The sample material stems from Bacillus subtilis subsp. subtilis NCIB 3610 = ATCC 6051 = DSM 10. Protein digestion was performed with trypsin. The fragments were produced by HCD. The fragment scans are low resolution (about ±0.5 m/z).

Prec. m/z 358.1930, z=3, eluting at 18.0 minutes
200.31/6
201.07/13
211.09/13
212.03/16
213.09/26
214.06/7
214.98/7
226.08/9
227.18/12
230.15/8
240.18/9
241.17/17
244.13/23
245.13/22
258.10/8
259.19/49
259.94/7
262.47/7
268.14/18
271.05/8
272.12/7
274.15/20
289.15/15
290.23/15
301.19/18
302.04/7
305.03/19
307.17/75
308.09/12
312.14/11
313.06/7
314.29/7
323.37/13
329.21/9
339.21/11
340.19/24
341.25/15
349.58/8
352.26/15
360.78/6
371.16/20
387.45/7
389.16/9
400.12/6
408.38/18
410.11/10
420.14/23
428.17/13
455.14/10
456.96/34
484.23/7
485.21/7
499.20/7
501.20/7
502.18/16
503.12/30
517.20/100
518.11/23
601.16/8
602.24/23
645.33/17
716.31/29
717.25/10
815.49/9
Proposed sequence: C(cam)PVAKPIC(cam)K
Confidence in the match: 0.99
Molecular formula: C46H81N13O12S2 | Bond coverage: 7 of 8 | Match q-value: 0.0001 | Observed mass: 1071.557 Da | Order not shown by the fragments: C8-K9
Fragment annotation: y2 = 307.17, y3 = 420.14, y4 = 517.20, y4(2+) = 259.19, y5 = 645.33, y5(2+) = 323.37, y6 = 716.31, y7 = 815.49, y7(2+) = 408.38, y8(2+) = 456.96, b2 = 258.10, b4 = 428.17, b4-18 = 410.11, precursor-18(3+) = 352.26, y4 13C = 518.11, y6 13C = 717.25